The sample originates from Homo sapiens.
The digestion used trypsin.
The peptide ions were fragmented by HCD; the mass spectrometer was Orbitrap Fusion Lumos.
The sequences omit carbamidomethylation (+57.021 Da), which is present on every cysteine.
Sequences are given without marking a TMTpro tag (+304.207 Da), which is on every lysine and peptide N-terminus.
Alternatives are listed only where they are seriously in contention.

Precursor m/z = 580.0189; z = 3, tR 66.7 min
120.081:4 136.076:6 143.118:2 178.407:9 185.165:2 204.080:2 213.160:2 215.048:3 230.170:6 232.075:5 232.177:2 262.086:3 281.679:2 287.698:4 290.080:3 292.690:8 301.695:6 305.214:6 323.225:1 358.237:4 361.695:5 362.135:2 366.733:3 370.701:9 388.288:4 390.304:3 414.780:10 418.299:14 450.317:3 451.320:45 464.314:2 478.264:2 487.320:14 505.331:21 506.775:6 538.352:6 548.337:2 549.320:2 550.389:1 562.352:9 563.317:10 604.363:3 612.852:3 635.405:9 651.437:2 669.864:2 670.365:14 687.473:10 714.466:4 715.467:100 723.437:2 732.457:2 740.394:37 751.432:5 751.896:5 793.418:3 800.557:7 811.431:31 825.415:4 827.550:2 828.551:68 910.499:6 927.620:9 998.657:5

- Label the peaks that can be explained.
    715.467 b4
  828.551 b5
  451.320 y1
  740.394 y3
  811.431 y4
  505.331 b2
  418.299 b1
  487.320 b2-H2O
  687.473 a4
  370.701 y3^2+
  562.352 y2-H2O
  927.620 b6
  800.557 a5
  910.499 y5
  305.214 tag ion
  998.657 b7
  232.075 AC internal
  361.695 y3-H2O^2+
  262.086 CE-CO internal
  793.418 y4-H2O
  390.304 a1
  290.080 CE internal
  204.080 AC-CO internal
  185.165 LV-CO internal
  213.160 LV internal
  281.679 y2-H2O^2+

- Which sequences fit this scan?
  1) ISPLLVACEK (99%)

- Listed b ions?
  b1, b2, b4, b5, b6 and b7.

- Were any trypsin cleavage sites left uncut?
  None present.

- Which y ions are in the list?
  y1, y3, y4 and y5.